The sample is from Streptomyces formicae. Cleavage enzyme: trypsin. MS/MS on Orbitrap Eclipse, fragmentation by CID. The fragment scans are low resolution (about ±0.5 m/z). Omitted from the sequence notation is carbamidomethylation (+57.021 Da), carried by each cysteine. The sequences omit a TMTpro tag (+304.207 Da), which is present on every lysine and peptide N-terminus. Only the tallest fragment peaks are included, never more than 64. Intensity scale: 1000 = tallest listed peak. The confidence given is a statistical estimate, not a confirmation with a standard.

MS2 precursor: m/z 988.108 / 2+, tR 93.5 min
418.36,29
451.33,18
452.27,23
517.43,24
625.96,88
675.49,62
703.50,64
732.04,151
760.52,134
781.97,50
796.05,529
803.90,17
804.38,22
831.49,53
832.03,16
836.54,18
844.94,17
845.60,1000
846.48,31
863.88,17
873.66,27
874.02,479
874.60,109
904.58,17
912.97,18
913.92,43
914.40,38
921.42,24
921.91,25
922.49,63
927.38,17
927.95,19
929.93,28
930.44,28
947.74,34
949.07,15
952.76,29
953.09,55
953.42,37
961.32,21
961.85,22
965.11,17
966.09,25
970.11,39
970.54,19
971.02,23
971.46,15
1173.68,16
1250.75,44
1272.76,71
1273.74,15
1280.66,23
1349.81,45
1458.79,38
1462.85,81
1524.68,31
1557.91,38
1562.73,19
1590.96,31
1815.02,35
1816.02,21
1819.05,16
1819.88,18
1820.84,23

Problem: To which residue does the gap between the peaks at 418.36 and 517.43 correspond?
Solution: The peaks are 99.07 apart, matching valine (V) with residue mass 99.07.

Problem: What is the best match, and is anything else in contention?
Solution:
  LVADKDVLGAVGPL	99%

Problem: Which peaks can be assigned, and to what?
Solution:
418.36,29 b1
451.33,18 ?
452.27,23 ?
517.43,24 b2
625.96,88 ?
675.49,62 ?
703.50,64 b4
732.04,151 b8(2+)
760.52,134 b9(2+)
781.97,50 ?
796.05,529 b10(2+)
803.90,17 ?
804.38,22 ?
831.49,53 ?
832.03,16 ?
836.54,18 ?
844.94,17 ?
845.60,1000 b11(2+)
846.48,31 ?
863.88,17 ?
873.66,27 ?
874.02,479 b12(2+)
874.60,109 ?
904.58,17 ?
912.97,18 ?
913.92,43 ?
914.40,38 ?
921.42,24 ?
921.91,25 ?
922.49,63 ?
927.38,17 ?
927.95,19 ?
929.93,28 ?
930.44,28 ?
947.74,34 ?
949.07,15 ?
952.76,29 ?
953.09,55 ?
953.42,37 ?
961.32,21 ?
961.85,22 ?
965.11,17 ?
966.09,25 ?
970.11,39 ?
970.54,19 ?
971.02,23 ?
971.46,15 ?
1173.68,16 ?
1250.75,44 b6
1272.76,71 y10
1273.74,15 y10 13C
1280.66,23 ?
1349.81,45 b7
1458.79,38 y12
1462.85,81 b8
1524.68,31 ?
1557.91,38 y13
1562.73,19 ?
1590.96,31 b10
1815.02,35 ?
1816.02,21 ?
1819.05,16 ?
1819.88,18 ?
1820.84,23 ?

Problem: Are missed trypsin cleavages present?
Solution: 1: after K5.